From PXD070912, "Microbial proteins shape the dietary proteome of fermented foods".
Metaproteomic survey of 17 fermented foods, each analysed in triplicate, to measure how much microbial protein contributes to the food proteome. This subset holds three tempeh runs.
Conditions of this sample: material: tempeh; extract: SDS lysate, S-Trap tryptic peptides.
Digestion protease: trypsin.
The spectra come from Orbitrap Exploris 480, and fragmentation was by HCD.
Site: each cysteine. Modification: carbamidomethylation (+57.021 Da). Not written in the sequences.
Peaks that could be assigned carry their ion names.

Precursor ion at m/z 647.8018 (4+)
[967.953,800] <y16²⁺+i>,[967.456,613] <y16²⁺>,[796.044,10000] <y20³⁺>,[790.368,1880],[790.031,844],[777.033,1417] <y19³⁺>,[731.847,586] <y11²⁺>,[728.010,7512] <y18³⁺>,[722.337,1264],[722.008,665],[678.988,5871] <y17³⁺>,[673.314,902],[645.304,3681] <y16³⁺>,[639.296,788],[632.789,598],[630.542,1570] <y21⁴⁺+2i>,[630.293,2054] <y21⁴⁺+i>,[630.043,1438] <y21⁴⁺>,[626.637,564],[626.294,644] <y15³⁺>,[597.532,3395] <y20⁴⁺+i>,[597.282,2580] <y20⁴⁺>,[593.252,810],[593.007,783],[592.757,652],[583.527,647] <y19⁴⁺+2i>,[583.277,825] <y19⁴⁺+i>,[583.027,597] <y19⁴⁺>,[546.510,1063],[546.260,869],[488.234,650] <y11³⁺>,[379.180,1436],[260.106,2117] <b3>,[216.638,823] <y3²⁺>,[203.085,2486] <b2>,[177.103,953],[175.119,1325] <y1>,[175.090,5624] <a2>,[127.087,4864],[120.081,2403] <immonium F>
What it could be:
#1 AMGFFTGGNKDQTREEEEETRR (90%)
Mods: none; Calculated monoisotopic mass: 2587.1721 Da; Intensity explained: 76%; Stretches of unproven order: G8-D11, Q12-E19, T20-R21